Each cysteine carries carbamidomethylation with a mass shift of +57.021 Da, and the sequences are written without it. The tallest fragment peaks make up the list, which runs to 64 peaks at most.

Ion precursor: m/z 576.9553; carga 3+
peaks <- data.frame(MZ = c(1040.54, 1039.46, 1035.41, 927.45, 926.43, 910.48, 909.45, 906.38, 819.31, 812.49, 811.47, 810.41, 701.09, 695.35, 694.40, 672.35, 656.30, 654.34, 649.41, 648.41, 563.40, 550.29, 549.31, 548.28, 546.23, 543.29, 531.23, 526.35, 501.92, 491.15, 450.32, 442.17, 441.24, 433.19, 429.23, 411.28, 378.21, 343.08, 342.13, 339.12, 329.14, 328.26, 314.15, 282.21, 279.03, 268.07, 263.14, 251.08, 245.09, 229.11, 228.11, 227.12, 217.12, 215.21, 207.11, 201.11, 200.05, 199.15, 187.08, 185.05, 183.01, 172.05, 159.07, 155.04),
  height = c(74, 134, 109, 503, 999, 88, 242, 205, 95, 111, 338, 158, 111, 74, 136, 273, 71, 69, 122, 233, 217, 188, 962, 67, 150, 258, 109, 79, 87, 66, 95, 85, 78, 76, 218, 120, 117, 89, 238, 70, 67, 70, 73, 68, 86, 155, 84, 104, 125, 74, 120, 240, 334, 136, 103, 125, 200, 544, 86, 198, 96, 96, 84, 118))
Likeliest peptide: K[Label:13C(6)15N(2)]AQNIMESFENPFR[Label:13C(6)15N(4)], probability 0.99
Modifications: a heavy SILAC label on K1 and a heavy SILAC label on R14 | Bonds covered: 9 of 13 | Organism: Homo sapiens | Measured neutral mass: 1727.844 Da | Residues whose order the peaks leave open: K1-N4, P12-F13
Peak assignments: {"y1 +R[Label:13C(6)15N(4)]": 185.05, "y3 +PF": 429.23, "y3^2": 215.21, "y4 +N": 543.29, "y5 +E": 672.35, "y6 +F": 819.31, "y7 +S": 906.38, "y8 +E": 1035.41, "b4": 450.32, "b5 +I": 563.40, "b5^2": 282.21, "b6 +M": 694.40, "y2-H2O": 314.15, "y3-H2O": 411.28, "y4-NH3": 526.35, "y5-H2O": 654.34, "b4-NH3": 433.19, "b6 isotope": 695.35}

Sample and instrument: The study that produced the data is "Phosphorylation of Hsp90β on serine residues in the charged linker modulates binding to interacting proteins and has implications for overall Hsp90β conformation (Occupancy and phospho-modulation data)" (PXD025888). Origin (species): Homo sapiens. Mass spectrometer used: Orbitrap Fusion. Fragment masses are of low resolution, good to about 0.5 m/z.